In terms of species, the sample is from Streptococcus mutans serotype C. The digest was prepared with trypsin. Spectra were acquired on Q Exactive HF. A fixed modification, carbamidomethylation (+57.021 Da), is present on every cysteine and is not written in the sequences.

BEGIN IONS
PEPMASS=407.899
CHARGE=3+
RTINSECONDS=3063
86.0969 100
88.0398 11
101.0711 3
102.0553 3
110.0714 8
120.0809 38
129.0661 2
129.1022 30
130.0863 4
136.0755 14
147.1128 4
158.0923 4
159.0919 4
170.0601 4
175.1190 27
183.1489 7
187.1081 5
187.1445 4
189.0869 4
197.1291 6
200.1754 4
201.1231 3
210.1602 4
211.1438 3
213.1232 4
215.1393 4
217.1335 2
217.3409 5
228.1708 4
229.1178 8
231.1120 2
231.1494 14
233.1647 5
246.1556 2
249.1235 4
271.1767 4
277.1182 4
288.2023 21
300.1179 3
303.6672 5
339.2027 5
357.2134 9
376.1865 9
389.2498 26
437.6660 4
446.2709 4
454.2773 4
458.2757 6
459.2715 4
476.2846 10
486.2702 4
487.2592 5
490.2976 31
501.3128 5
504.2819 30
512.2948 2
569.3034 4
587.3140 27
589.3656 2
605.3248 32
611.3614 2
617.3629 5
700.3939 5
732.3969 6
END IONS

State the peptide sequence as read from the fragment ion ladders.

Precursor m/z = 407.899, charge = 3+, neutral mass = 1220.675 Da.

y ladder from the C-terminus, baseline water + proton = 19.018:
y1 175.1190: +156.1012 = R
y2 288.2023: +113.0833 = L/I
y3 389.2498: +101.0475 = T
y4 490.2976: +101.0478 = T
y5 605.3248: +115.0272 = D
MH+ exceeds the last y ion by 616.36, corresponding to an open gap

Starting from a proton (1.007), the b series reads from the N-terminus:
b2 228.1708: +227.1635 = maybe K + V; order not shown
b3 357.2134: +129.0426 = E
b4 504.2819: +147.0685 = F
b5 617.3629: +113.0810 = L/I
b6 732.3969: +115.0340 = D

Partial sequence: <gap 227.1635>EFLDTTLR. Read L as L or I.

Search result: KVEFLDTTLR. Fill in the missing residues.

227.1635: KV, 227.163 by calculation
Whole peptide: calculated 1220.676 Da, measured 1220.675.

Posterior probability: 99%
Peak assignments: 86.0969 (imm. L/I), 120.0809 (imm. F), 605.3248 (y5), 490.2976 (y4), 504.2819 (b4), 587.3140 (y5-H2O), 175.1190 (y1), 389.2498 (y3), 288.2023 (y2), 88.0398 (imm. D), 476.2846 (a4), 357.2134 (b3), 376.1865 (int. VEF), 229.1178 (int. VE), 197.1291 (int. TL-H2O), 732.3969 (b6), 700.3939 (y6-H2O), 487.2592 (b4-NH3), 339.2027 (b3-H2O), 617.3629 (b5), 215.1393 (int. TL), 228.1708 (b2), 486.2702 (b4-H2O), 158.0923 (y1-NH3), 271.1767 (y2-NH3), 277.1182 (int. EF), 200.1754 (a2), 249.1235 (int. EF-CO), 187.1445 (int. TL-CO), 210.1602 (b2-H2O), 201.1231 (int. VE-CO), 211.1438 (b2-NH3), 102.0553 (imm. E)